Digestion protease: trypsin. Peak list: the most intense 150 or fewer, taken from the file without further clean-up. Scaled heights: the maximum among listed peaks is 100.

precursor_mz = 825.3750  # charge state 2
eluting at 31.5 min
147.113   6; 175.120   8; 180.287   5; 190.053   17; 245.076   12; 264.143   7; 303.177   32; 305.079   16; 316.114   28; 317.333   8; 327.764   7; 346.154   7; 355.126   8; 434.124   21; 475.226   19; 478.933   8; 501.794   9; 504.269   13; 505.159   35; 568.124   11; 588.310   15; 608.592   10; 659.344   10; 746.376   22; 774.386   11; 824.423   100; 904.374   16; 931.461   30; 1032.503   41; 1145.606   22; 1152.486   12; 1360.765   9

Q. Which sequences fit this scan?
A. [Acetyl]-M[Oxidation]DEALTNASAIGDQR [99%]

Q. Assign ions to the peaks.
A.
  1032.503 y10
  505.159 b4
  303.177 y2
  931.461 y9
  316.114 int. DEA
  1145.606 y11
  746.376 y7
  434.124 b3
  475.226 y4
  190.053 b1
  904.374 b8
  305.079 b2
  588.310 y5
  245.076 int. DE
  659.344 y6
  175.120 y1

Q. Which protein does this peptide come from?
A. COP9 signalosome complex subunit 4 (CSN4, Q8L5U0), residues 1 to 15; the same sequence is also encoded elsewhere (other genes: 2).

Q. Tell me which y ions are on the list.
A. y1, y2, y4, y5, y6, y7, y9, y10 and y11.

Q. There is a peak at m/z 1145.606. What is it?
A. That's y11 at m/z 1145.606, in other words the last 11 residues (LTNASAIGDQR), charge 1+.

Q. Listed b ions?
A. b1, b2, b3, b4 and b8.